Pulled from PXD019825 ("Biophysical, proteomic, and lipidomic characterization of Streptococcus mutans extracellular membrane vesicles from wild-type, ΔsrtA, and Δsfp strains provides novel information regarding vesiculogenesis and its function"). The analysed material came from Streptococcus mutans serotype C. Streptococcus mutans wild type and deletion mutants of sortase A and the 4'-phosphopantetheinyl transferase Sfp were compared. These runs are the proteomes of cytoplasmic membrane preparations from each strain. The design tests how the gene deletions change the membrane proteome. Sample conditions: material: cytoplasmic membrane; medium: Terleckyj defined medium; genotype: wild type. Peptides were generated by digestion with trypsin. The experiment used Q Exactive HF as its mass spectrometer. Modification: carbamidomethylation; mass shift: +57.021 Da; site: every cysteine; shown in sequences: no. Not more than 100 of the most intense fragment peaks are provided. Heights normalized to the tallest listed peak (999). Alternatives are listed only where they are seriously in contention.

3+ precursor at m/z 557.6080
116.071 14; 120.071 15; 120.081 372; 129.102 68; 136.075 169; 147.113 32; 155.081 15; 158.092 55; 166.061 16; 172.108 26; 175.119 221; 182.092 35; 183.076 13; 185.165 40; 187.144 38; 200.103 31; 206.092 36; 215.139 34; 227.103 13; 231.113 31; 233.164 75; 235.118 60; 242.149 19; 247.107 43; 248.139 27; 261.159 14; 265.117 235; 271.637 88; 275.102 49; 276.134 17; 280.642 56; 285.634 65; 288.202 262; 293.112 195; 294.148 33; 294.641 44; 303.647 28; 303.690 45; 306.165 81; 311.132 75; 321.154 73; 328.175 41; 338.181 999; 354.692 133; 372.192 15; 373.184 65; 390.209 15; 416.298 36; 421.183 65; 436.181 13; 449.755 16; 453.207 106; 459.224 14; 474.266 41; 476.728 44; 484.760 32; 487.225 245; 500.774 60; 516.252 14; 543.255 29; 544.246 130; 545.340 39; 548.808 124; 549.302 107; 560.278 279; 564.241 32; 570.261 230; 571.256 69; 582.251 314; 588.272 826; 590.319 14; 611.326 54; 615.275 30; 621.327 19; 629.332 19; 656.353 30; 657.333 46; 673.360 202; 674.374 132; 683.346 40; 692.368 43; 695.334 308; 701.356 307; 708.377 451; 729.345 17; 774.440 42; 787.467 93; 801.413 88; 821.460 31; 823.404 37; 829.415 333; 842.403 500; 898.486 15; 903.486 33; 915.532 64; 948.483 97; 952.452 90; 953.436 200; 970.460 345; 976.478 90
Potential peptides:
  RDTNTLQFIEDYR (0.99)
Calculated mass: 1669.8060 Da; Precursor mass error: -2.3 ppm; Bond coverage: 10 of 12; Protein match: Glutamate--tRNA ligase (gltX, Q8DVX9)
Fragment assignments: 120.081 -> imm F; 136.075 -> imm Y; 158.092 -> y1-NH3; 175.119 -> y1; 187.144 -> int TL-CO; 215.139 -> int TL; 233.164 -> int FI-CO; 242.149 -> int LQ; 248.139 -> int QF-CO; 261.159 -> int FI; 276.134 -> int QF; 285.634 -> b5-H2O++; 294.641 -> b5++; 321.154 -> y2-NH3; 338.181 -> y2; 373.184 -> b3; 436.181 -> y3-NH3; 453.207 -> y3; 476.728 -> y7-H2O++; 487.225 -> b4; 560.278 -> a5; 564.241 -> y4-H2O; 570.261 -> b5-H2O; 582.251 -> y4; 588.272 -> b5; 673.360 -> a6; 683.346 -> b6-H2O; 695.334 -> y5; 701.356 -> b6; 829.415 -> b7; 842.403 -> y6; 948.483 -> a8; 952.452 -> y7-H2O; 953.436 -> y7-NH3; 970.460 -> y7; 976.478 -> b8